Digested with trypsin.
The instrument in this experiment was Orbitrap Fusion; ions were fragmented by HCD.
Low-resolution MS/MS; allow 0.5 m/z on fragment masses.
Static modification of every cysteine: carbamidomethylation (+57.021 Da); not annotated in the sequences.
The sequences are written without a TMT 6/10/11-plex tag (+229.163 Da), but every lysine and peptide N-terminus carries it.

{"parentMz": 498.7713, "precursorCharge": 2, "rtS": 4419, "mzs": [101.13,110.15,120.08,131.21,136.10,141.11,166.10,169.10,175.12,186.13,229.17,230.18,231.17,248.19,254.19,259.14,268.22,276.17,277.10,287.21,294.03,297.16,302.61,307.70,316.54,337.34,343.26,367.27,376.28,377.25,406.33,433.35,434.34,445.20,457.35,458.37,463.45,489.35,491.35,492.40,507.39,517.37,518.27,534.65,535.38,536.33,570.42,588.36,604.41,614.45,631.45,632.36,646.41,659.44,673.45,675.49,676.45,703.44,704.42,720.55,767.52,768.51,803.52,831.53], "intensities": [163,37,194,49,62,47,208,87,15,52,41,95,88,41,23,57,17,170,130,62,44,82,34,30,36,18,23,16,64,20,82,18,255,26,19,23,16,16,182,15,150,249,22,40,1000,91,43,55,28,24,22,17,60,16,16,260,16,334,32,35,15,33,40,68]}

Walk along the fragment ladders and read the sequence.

Neutral precursor mass: 995.528 Da, from m/z 498.7713 at charge 2+.

Starting from a proton (1.007), the b series reads from the N-terminus:
b1 287.21: +286.20 = G with the terminal +229.16
b2 434.34: +147.13 = F
b3 535.38: +101.04 = T
b5 703.44: +168.06 = possibly A + P
b6 831.53: +128.09 = Q
How far from the last b ion to MH+ minus water? 146.99 = F

So far the sequence reads GFT(168.06 Da)QF, with masses in place of the unread parts.

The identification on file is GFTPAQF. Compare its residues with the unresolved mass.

Gap 168.06 -> PA (168.090)
The peptide's calculated mass is 995.528 Da.

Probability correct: 0.99
What each peak is:
- 166.10: y1
- 287.21: b1
- 434.34: b2
- 535.38: b3
- 703.44: b5
- 831.53: b6
- 276.17: y2-H2O
- 445.20: y4-NH3
- 517.37: b3-H2O
- 614.45: b4-H2O
- 406.33: a2
- 507.39: a3
- 604.41: a4
- 675.49: a5
- 803.52: a6
- 120.08: imm. F
- 518.27: b3-H2O M+1
- 536.33: b3 M+1
- 704.42: b5 M+1